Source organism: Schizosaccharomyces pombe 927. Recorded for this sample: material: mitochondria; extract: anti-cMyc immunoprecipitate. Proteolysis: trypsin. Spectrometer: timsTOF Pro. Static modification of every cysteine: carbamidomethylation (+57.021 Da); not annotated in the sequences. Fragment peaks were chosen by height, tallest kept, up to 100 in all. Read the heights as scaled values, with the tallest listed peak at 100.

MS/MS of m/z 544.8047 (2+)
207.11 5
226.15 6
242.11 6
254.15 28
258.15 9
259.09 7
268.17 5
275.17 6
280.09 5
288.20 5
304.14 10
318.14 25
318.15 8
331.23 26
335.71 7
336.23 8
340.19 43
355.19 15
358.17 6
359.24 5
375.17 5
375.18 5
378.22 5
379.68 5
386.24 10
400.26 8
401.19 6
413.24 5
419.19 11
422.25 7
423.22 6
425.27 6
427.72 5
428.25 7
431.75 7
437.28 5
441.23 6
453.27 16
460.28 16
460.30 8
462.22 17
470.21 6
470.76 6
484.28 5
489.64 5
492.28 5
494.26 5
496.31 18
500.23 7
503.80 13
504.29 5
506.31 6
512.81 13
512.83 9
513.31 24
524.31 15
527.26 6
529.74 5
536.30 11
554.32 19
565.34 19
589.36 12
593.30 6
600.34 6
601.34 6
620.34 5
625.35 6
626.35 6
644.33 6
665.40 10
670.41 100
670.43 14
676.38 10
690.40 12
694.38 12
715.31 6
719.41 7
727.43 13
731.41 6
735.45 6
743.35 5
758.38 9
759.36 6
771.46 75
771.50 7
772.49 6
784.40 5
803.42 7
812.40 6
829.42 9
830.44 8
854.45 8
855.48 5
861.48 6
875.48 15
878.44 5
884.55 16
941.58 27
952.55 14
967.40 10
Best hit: M[+15.9949]GLTPLEIAK, near certain
Modified residues: oxidation on M1
Share of listed intensity explained: 40%
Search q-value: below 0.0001
From protein: Probable T-complex protein 1 subunit theta (cct8, P78921)
Protein positions: 120-129
Species: Schizosaccharomyces pombe
Peaks accounted for:
318.14,b3
331.23,y3
335.71,y6(2+)
340.19,int. PLE
386.24,y7(2+)
401.19,b4-H2O
419.19,b4
453.27,int. PLEI
460.28,y4
512.81,precursor-CH4SO(2+)
524.31,int. PLEIA
536.30,precursor-NH3(2+)
670.41,y6
694.38,b7-CH4SO
758.38,b7
771.46,y7
884.55,y8
941.58,y9